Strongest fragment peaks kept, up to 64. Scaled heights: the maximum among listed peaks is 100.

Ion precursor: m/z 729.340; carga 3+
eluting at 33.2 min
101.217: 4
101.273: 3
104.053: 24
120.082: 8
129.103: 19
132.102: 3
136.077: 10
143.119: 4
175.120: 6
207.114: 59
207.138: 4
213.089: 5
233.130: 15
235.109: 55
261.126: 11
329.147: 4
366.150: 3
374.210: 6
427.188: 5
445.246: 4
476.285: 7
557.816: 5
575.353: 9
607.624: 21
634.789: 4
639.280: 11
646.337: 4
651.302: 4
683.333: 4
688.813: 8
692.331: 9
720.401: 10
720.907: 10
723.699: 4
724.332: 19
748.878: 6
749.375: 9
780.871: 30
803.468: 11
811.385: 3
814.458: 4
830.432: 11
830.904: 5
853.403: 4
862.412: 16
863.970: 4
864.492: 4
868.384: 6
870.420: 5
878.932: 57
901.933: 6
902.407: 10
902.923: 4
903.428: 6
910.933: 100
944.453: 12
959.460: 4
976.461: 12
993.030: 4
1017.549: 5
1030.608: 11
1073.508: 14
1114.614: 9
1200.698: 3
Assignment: SFMPYLAVNTTAGTASEM[Oxidation]TR with a sodium ion in place of a proton (+21.982 Da) (unlocalised)
How sure: long shot, 25%
What each peak is:
immonium M	104.053
immonium F	120.082
immonium Y	136.077
y1	175.120
a2	207.114
int(PY-CO)	233.130
b2	235.109
int(PY)	261.126
b3	366.150
int(PYL)	374.210
int(PYLA)	445.246
y17^3	607.624
y12^2	639.280
y18^3	651.302
y13^2	688.813
y14-CH4SO^2	692.331
y14^2	724.332
y15-CH4SO^2	748.878
y15-CH4SO^2 13C	749.375
y15^2	780.871
y16-H2O^2	853.403
y16^2	862.412
y17-CH4SO^2	878.932
y17-H2O^2	901.933
y17^2	910.933
y18-CH4SO^2	944.453
y18^2	976.461

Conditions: Experimental condition: material: cells; genotype: wild type; treatment: electron donor: methanol; dose: 20 mM; medium: sulfate basal medium with cobalt and vitamin B12; time: mid-exponential phase. Digest: trypsin. Instrument: Orbitrap Exploris 480 (fragmentation by HCD).